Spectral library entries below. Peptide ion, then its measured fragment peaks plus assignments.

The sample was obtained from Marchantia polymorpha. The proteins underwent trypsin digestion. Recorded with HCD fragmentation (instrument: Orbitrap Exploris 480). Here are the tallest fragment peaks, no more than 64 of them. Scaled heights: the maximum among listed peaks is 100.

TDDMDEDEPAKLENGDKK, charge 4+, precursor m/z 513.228
129.0656		18;
129.1021		100 (y1-18);
129.5941		7 (y2-17^2+);
130.0496		12;
130.0861		18 (y1-17);
136.0754		11;
141.1020		19 (int(PA-28));
145.0968		8;
147.1125		32 (y1);
169.0968		15 (int(PA));
171.0762		69;
181.0602		8;
185.0554		15;
189.0867		34 (a2);
199.0709		13 (b2-18);
200.1390		10 (int(AK));
203.0657		6 (int(DD-28));
217.0815		61 (b2);
219.0794		45 (int(DM-28));
227.0656		10 (int(DE-18));
231.0603		9 (int(DD));
245.0764		35 (int(DE));
247.0745		16 (int(DM));
257.1971		8 (y2-18);
275.2074		47 (y2);
297.1919		16 (int(PAK));
314.0977		11 (b3-18);
332.1083		68 (b3);
360.1028		18 (int(DED));
362.1009		13 (int(DDM));
367.2079		14 (y10^3+);
369.1399		9;
387.1496		9;
388.2010		7;
410.2750		11 (int(PAKL));
447.2561		8 (y4);
463.1478		7 (b4);
466.2632		15 (y8^2+);
501.7813		17 (y9^2+);
541.3012		9 (y10-18^2+);
541.7994		13 (y10-17^2+);
550.3080		91 (y10^2+);
560.1631		7 (b5-18);
561.2990		16 (y5);
578.1750		17 (b5);
597.3159		7;
605.8238		21 (y11-18^2+);
657.3167		7;
672.3397		17 (y12^2+);
690.3391		21 (y6);
727.8571		13 (y13-18^2+);
728.3550		13 (y13-17^2+);
736.8630		7 (y13^2+);
775.3925		7;
785.8730		9;
794.3778		24 (y14^2+);
803.4241		38 (y7);
822.2455		9 (b7);
825.4080		19;
931.5202		20 (y8);
953.5021		9;
1002.5544		17 (y9);
1003.4573		10;
1099.6084		16 (y10)
Est. probability: 0.99

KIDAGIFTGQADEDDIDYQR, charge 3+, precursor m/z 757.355
120.0805		55 (imm. F);
129.0546		16;
129.0658		9 (int(AG));
129.1020		100;
130.0863		8;
131.0703		50;
136.0756		18 (imm. Y);
141.0656		11 (int(TG-18));
147.1015		17;
149.0807		40;
159.0762		21 (int(TG));
175.1189		37 (y1);
176.1032		12;
186.0870		27 (int(GQ));
187.0712		18 (int(DA));
197.1643		11;
201.0868		9;
201.1229		9;
205.1069		22;
217.0820		12 (int(DE-28));
223.1178		17;
231.1123		9 (int(FT-18));
244.0922		12 (int(DAG));
245.0766		13 (int(DE));
249.1235		10 (int(FT));
257.1242		11 (int(GQA));
279.1429		10;
287.1344		12 (int(TGQ));
297.1556		10;
303.1773		21 (y2);
323.1712		10;
329.1817		8;
342.0933		8;
357.1767		16 (int(IDAG));
357.2137		13 (b3);
414.7350		10 (b8-18^2+);
423.7406		9 (b8^2+);
451.7566		9;
466.2396		70 (y3);
485.2714		12 (b5);
504.2430		11;
570.3606		23 (a6);
581.2667		87 (y4);
598.3547		70 (b6);
608.3015		9;
694.3507		54 (y5);
717.4272		20 (a7);
723.3300		8;
745.4219		42 (b7);
809.3763		60 (y6);
828.4632		14 (b8-18);
846.4707		22 (b8);
893.3923		8 (y15^2+);
903.4918		17 (b9);
920.5194		10;
924.4037		68 (y7);
1031.5508		20 (b10);
1035.4381		16 (y8-18);
1053.4440		39 (y8);
1151.4641		9;
1168.4703		74 (y9);
1217.6237		10 (b12);
1239.5142		46 (y10);
1425.6006		10
Est. probability: 0.99

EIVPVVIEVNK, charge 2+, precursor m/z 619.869
120.0805		9;
129.0542		6;
129.1020		29 (y1-18);
130.0859		7 (y1-17);
131.0701		16;
136.0754		11;
141.1017		6;
147.1123		13 (y1);
149.0806		11;
155.0813		11;
155.1175		9;
158.0921		5;
159.0912		10;
169.1333		46 (int(VP-28));
171.1121		6;
175.0863		11;
175.1188		25;
183.1124		6;
186.1232		5 (int(VN-28));
197.1283		50 (int(VP));
200.1391		49;
205.1069		5;
214.1180		5 (int(VN));
215.1387		100 (a2);
225.1232		17 (b2-18);
226.1178		9;
228.1339		24;
232.1399		4;
243.1333		77 (b2);
254.1495		18;
261.1556		23 (y2);
296.1963		38 (int(VPV));
299.1713		7;
301.1137		7;
313.1498		7;
339.1844		11;
342.2016		15 (b3);
360.2238		11 (y3);
381.2856		5;
389.2169		6;
390.2090		18;
409.2798		11 (int(IVPV));
417.2127		6;
424.2177		15;
441.2687		6 (int(VVIE));
449.2725		24 (y8^2+);
489.2654		18 (y4);
510.3263		6 (a5);
538.3227		24 (b5);
580.3052		5;
602.2531		9;
602.3505		24 (y5);
630.2838		5;
637.3912		18 (b6);
660.3386		5;
677.3606		52;
701.4177		46 (y6);
712.3270		5;
790.4432		11;
800.4843		18 (y7);
840.3751		5;
897.5387		71 (y8);
939.4498		5;
996.6069		8 (y9)
Est. probability: 0.99

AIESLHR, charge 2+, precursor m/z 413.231
129.1021		9;
130.0861		8;
147.1126		10;
157.1334		99 (a2);
158.0924		2 (y1-17);
173.1283		8 (int(SL-28));
175.1188		23 (y1);
181.0975		2;
182.1288		2;
183.1126		8 (int(SL-18));
185.1283		19 (b2);
201.1229		4 (int(SL));
209.0919		1;
215.1388		5 (int(IE-28));
243.1342		2 (int(IE));
244.1652		3;
251.1499		2 (int(LH));
252.1452		3;
256.6500		2 (y4^2+);
262.6318		3;
267.1090		2;
270.1455		1;
276.6291		4;
284.1714		2;
294.1673		2 (y2-18);
295.1519		5 (y2-17);
312.1666		5 (y5-18^2+);
312.1781		5 (y2);
319.1746		2;
321.1712		3 (y5^2+);
339.1660		2;
341.2172		4;
377.7136		3 (y6^2+);
390.1923		4;
393.2024		1;
421.2208		2;
425.2611		6 (y3);
436.2192		2;
439.2303		2;
440.7167		2;
441.7273		2;
449.2133		2;
454.7136		7;
467.2223		2 (int(ESLH));
490.2336		2;
495.2659		3 (y4-17);
512.2931		36 (y4);
525.2798		2;
552.2520		3;
563.2929		2;
574.3187		2;
581.3027		1;
589.2780		2;
597.3696		1;
606.2975		3;
623.3247		13 (y5-18);
624.3157		7;
625.4006		2;
641.2844		2;
641.3355		100 (y5);
721.3981		2;
754.4196		4 (y6);
779.3801		2;
785.3958		1
Est. probability: 0.99

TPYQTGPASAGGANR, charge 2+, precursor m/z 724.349
120.0806		3;
136.0755		51 (imm. Y);
138.8443		2;
171.1127		30 (a2);
175.1187		7 (y1);
181.0970		10 (b2-18);
199.1076		25 (b2);
212.1025		2 (int(QT-18));
230.1135		4 (int(QT));
233.1283		14 (int(PY-28));
261.1229		11 (int(PY));
272.1351		3 (y2-17);
275.1031		3;
278.1498		3;
292.1286		12 (int(YQ));
300.1336		3;
326.1472		2;
344.1599		11 (b3-18);
362.1705		18 (b3);
379.1975		11;
389.1814		18 (int(PYQ));
393.1775		3 (int(YQT));
400.7047		4 (y9^2+);
417.2201		3 (y4);
462.2341		4 (a4);
472.2159		5 (b4-18);
473.2020		3 (b4-17);
474.2398		10 (y5);
490.2289		18 (b4);
534.7592		6 (y12-18^2+);
545.2778		12 (y6);
563.2812		2 (a5);
573.2668		3 (b5-18);
591.2751		7 (b5);
616.7910		2 (y13-17^2+);
630.2901		5 (b6-18);
632.3094		19 (y7);
648.2960		2 (b6);
664.8179		4 (y14-18^2+);
665.3153		5 (y14-17^2+);
673.8248		12 (y14^2+);
703.3461		6 (y8);
715.3453		8 (prec-18^2+);
715.8425		9 (prec-17^2+);
783.3751		3 (y9-17);
800.3992		57 (y9);
823.3706		2;
824.3813		3;
840.3943		4 (y10-17);
857.4216		96 (y10);
914.4429		3;
924.4268		3;
925.4263		6;
940.4597		4 (y11-18);
941.4452		4 (y11-17);
958.4688		100 (y11);
958.5960		3;
1068.5165		7 (y12-18);
1069.5022		18 (y12-17);
1072.5044		3;
1086.5276		40 (y12);
1214.5544		3;
1232.5692		2 (y13-17);
1249.5906		35 (y13)
Est. probability: 0.99